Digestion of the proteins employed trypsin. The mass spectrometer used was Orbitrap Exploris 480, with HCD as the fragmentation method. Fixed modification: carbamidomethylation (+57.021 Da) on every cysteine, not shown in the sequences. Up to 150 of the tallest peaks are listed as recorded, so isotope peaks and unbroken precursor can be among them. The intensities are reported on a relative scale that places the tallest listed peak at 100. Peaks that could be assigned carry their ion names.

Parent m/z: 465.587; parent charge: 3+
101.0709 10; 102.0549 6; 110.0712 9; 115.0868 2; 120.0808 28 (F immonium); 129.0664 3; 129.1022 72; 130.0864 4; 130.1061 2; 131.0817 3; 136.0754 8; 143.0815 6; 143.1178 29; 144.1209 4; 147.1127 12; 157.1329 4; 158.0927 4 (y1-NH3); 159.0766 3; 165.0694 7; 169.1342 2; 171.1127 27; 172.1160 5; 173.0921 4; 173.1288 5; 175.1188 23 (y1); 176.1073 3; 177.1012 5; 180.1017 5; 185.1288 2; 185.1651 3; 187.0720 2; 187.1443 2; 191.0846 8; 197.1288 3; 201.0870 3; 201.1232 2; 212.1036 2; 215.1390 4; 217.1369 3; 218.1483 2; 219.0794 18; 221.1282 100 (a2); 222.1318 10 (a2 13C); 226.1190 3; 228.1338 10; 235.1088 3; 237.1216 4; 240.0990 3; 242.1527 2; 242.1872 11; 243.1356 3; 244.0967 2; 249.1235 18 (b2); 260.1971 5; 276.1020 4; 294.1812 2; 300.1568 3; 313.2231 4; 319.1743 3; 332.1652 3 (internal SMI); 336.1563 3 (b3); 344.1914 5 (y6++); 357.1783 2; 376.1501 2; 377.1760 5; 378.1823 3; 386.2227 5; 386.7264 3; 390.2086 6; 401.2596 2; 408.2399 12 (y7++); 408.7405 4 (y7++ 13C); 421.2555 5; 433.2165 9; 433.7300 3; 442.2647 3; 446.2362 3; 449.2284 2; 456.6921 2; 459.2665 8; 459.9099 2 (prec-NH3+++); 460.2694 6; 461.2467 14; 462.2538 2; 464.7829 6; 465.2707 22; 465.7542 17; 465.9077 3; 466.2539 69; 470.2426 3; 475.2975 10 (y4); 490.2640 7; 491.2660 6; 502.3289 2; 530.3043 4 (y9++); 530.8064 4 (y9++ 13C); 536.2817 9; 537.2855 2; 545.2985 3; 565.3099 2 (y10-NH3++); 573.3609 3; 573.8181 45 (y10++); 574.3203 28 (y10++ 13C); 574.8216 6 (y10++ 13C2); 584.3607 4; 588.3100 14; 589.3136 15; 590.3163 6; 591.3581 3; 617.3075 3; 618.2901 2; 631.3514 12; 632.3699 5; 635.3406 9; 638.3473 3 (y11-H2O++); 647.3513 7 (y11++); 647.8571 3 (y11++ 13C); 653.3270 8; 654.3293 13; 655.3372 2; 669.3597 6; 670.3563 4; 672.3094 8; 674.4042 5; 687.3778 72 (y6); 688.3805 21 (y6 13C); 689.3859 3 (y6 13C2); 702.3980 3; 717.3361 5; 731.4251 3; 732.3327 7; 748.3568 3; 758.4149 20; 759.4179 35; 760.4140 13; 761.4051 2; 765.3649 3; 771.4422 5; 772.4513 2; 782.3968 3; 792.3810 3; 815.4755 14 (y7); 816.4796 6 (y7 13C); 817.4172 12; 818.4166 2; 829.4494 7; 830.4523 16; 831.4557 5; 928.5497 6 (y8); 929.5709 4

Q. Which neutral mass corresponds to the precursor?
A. It is 1393.739 Da, since (m/z − 1.00728) × 3 gives that value.

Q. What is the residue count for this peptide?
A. 12 residues.

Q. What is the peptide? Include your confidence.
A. TFSMIKPDATKR 99%
Likely co-fragmented peptide: VAGLEGQVR, 2+, precursor 464.76. Ions: b2 = 171.1127; b3 = 228.1338; y4 = 459.2665; y5 = 588.3100; b7 = 655.3372; y7 = 758.4149; y8 = 829.4494